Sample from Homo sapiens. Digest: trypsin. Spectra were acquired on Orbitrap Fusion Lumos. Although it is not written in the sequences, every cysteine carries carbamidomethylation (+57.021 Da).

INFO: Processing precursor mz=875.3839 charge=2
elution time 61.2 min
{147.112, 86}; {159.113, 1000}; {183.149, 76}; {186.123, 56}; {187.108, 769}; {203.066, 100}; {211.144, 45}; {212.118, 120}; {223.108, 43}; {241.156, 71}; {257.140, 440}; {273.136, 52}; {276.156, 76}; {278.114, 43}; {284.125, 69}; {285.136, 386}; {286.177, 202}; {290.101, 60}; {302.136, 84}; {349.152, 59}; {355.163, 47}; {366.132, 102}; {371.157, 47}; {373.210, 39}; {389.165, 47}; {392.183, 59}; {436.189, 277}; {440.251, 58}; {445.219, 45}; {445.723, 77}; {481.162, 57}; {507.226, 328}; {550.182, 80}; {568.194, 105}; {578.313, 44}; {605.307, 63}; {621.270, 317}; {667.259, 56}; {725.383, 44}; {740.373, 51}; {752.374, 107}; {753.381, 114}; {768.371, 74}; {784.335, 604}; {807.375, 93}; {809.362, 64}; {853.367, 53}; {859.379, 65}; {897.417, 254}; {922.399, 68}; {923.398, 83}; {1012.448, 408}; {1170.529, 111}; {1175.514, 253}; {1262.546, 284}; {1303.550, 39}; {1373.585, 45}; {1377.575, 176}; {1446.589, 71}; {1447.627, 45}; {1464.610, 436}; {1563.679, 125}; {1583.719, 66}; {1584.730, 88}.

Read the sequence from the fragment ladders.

The precursor, m/z 875.3839 with charge state 2+, has neutral mass 1748.753 Da.

With water plus a proton (19.018) as the starting point, the y ladder from the C-terminus reads:
y1 147.112: +128.094 = K
y2 276.156: +129.044 = E
y3 436.189: +160.033 = C(+57.02)
y4 507.226: +71.037 = A
y5 621.270: +114.044 = N
y6 784.335: +163.065 = Y
y7 897.417: +113.082 = L/I
y8 1012.448: +115.031 = D
y9 1175.514: +163.066 = Y
y10 1262.546: +87.032 = S
y11 1377.575: +115.029 = D
y12 1464.610: +87.035 = S
y13 1563.679: +99.069 = V
MH+ exceeds the last y ion by 186.08, corresponding to a gap, perhaps W, or A + D, or E + G, or S + V

b ions, from the N-terminus, starting at a proton (1.007):
b2 187.108: +186.101 = a gap, perhaps S + V
b3 286.177: +99.069 = V
b4 373.210: +87.033 = S
b? 853.367: +480.157 = residues left unassigned

What the steps support is (186.101 Da)VSDSYDLYNACEK; they leave the rest open. L = Leu or Ile.

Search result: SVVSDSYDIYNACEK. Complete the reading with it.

186.101: SV, 186.100 by calculation
The whole peptide comes to 1748.756 Da, against 1748.753 measured.

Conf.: 0.99
Peak annotations: 159.113: a2+ | 187.108: b2+ | 784.335: y6+ | 1464.610: y12+ | 1012.448: y8+ | 507.226: y4+ | 621.270: y5+ | 1262.546: y10+ | 436.189: y3+ | 897.417: y7+ | 1175.514: y9+ | 286.177: b3+ | 1377.575: y11+ | 1563.679: y13+ | 366.132: int. DSY | 203.066: int. SD | 147.112: y1+ | 302.136: int. VSD | 276.156: y2+ | 1446.589: y12-H2O+ | 284.125: int. VSD-H2O | 290.101: int. SDS | 392.183: int. YDI | 349.152: int. YNA | 481.162: int. DSYD | 853.367: b8+ | 278.114: int. YN | 373.210: b4+